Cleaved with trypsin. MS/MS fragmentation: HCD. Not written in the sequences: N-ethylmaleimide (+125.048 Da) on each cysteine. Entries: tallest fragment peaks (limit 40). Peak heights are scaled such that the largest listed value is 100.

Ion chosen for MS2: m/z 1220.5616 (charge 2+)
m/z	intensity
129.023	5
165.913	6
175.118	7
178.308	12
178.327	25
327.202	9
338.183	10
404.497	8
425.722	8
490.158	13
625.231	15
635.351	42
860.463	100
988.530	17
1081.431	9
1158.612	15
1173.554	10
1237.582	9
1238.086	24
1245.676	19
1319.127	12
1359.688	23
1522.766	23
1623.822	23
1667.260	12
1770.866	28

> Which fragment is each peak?
175.118  y1+
338.183  y2+
635.351  y5+
860.463  y7+
988.530  y8+
1158.612  y10+
1245.676  y11+
1359.688  y12+
1522.766  y13+
1623.822  y14+
1770.866  y15+
1081.431  b9+
490.158  b5-NH3+

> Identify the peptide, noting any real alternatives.
GDGNYYFTYNSGLQPQPSIYR
Chance of being right: 99%

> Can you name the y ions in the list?
y1, y2, y5, y7, y8, y10, y11, y12, y13, y14 and y15.

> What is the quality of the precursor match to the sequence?
The m/z calculates to 1220.5638, so the error is -1.8 ppm.

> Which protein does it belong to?
Prolyl endopeptidase (AAT19DRAFT_14232, A0A2T0AB22, Rhodotorula toruloides), residues 140 to 160; it is shared, with other genes numbering 2.